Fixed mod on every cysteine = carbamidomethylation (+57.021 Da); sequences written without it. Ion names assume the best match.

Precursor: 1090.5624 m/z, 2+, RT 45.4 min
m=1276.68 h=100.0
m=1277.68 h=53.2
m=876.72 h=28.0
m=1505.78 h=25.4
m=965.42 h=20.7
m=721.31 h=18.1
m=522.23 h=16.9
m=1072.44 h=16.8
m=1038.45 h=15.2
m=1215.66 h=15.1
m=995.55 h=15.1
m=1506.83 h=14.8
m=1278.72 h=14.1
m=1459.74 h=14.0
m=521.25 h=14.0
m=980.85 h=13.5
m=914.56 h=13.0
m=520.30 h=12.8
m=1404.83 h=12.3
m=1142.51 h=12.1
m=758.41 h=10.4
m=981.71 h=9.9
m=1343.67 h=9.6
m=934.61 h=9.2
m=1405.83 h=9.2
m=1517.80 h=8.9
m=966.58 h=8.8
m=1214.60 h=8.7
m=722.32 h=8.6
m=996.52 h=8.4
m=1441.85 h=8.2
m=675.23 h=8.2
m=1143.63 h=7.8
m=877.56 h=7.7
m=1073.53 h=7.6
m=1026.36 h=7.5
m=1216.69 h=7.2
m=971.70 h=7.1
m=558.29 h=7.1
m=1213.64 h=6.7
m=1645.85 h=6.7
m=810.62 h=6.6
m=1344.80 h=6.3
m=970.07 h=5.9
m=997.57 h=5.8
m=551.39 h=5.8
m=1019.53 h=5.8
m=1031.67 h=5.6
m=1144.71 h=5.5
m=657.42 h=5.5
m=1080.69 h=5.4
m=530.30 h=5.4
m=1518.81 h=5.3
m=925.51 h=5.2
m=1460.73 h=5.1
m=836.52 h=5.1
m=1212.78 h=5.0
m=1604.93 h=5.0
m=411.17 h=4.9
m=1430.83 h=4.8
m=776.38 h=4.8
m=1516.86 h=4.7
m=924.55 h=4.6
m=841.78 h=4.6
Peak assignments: y5+ (551.39), y8+ (836.52), y9+ (965.42), y10+ (1080.69), y12+ (1276.68), y13+ (1404.83), y14+ (1505.78), y15+ (1604.93), y16++ (876.72), b6+ (675.23), b7+ (776.38), b11+ (1215.66), b13+ (1459.74), b14+ (1516.86), b4-H2O+ (411.17), b5-H2O+ (558.29), b6-H2O+ (657.42), b7-H2O+ (758.41), y9+ M+1 (966.58), b11+ M+1 (1216.69), y12+ M+1 (1277.68), y13+ M+1 (1405.83), b13+ M+1 (1460.73), y14+ M+1 (1506.83)
Candidates:
- EIADFVTKPVDEDGIAYAVK [confident, 99%]
Modifications: none; Monoisotopic mass: 2179.1049 Da; Bonds covered: 11 of 19; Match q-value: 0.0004; From protein: Putative phosphatase YkrA (ykrA, Q45494); Location: 232-251; Order taken from the database: E1-D4, P9-V10, A16-K20

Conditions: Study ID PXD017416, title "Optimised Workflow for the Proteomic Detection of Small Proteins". Sample source (organism): Bacillus subtilis subsp. subtilis str. 168. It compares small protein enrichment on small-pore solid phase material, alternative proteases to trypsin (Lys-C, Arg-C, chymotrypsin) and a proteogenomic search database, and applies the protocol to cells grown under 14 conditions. Sample details: strain: 168 trp+; material: cells (intracellular proteins); extract: Lys-C digest; method: LTQ Orbitrap Elite, CID. The sample was digested using trypsin. Fragmented by CID. MS2 resolution: low (0.5 m/z tolerance).